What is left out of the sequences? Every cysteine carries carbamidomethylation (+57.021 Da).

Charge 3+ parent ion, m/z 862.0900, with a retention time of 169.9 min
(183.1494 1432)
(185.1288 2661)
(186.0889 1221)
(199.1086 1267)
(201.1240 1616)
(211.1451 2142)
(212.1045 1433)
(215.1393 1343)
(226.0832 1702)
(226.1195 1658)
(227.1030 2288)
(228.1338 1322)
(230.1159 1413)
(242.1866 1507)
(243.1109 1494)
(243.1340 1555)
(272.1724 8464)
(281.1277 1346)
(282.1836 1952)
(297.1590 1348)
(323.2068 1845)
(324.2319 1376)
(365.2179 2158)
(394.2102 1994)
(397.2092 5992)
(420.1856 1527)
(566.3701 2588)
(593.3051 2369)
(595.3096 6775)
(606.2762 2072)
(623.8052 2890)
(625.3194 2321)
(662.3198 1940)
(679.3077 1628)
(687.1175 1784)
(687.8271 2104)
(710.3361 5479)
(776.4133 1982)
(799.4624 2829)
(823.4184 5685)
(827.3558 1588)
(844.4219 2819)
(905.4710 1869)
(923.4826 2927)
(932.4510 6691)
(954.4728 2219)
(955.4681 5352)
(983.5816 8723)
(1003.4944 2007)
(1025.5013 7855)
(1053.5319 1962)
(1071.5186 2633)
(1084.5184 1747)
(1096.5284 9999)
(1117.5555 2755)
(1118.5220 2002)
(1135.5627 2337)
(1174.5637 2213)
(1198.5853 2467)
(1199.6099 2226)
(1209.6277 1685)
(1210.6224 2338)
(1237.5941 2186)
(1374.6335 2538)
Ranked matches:
- ALEAAHGPGQANQEIAAMIDTEFAK at M+1	fairly confident, 90%
Modifications: none; Calculated mass: 2582.2435 Da; Explained intensity: 49%; Protein: TGF-beta-activated kinase 1 and MAP3K7-binding protein 1 (TAB1, Q15750); Location: 295-319; Precursor neutral mass: 2583.248 Da (M+1 peak)
Assignments:
(183.1494 1432) (?)
(185.1288 2661) (b2+)
(186.0889 1221) (internal GQ)
(199.1086 1267) (?)
(201.1240 1616) (y2-NH3+)
(211.1451 2142) (?)
(212.1045 1433) (internal GPG)
(215.1393 1343) (internal LE-CO)
(226.0832 1702) (?)
(226.1195 1658) (?)
(227.1030 2288) (?)
(228.1338 1322) (?)
(230.1159 1413) (?)
(242.1866 1507) (?)
(243.1109 1494) (internal NQ)
(243.1340 1555) (internal LE)
(272.1724 8464) (?)
(281.1277 1346) (?)
(282.1836 1952) (?)
(297.1590 1348) (b6++)
(323.2068 1845) (?)
(324.2319 1376) (?)
(365.2179 2158) (y3+)
(394.2102 1994) (?)
(397.2092 5992) (?)
(420.1856 1527) (?)
(566.3701 2588) (?)
(593.3051 2369) (b6+)
(595.3096 6775) (y5+)
(606.2762 2072) (?)
(623.8052 2890) (?)
(625.3194 2321) (?)
(662.3198 1940) (?)
(679.3077 1628) (b14-NH3++)
(687.1175 1784) (?)
(687.8271 2104) (b14++)
(710.3361 5479) (y6+)
(776.4133 1982) (?)
(799.4624 2829) (?)
(823.4184 5685) (y7+)
(827.3558 1588) (?)
(844.4219 2819) (?)
(905.4710 1869) (?)
(923.4826 2927) (?)
(932.4510 6691) (b10+)
(954.4728 2219) (y8+)
(955.4681 5352) (y8+ 13C)
(983.5816 8723) (?)
(1003.4944 2007) (b11+)
(1025.5013 7855) (y9+)
(1053.5319 1962) (?)
(1071.5186 2633) (?)
(1084.5184 1747) (?)
(1096.5284 9999) (y10+)
(1117.5555 2755) (b12+)
(1118.5220 2002) (?)
(1135.5627 2337) (y22++)
(1174.5637 2213) (b23-H2O++)
(1198.5853 2467) (?)
(1199.6099 2226) (?)
(1209.6277 1685) (y11+)
(1210.6224 2338) (y11+ 13C)
(1237.5941 2186) (?)
(1374.6335 2538) (b14+)

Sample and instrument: Organism(s): Homo sapiens. Peptides were generated by digestion with trypsin. These are HCD spectra.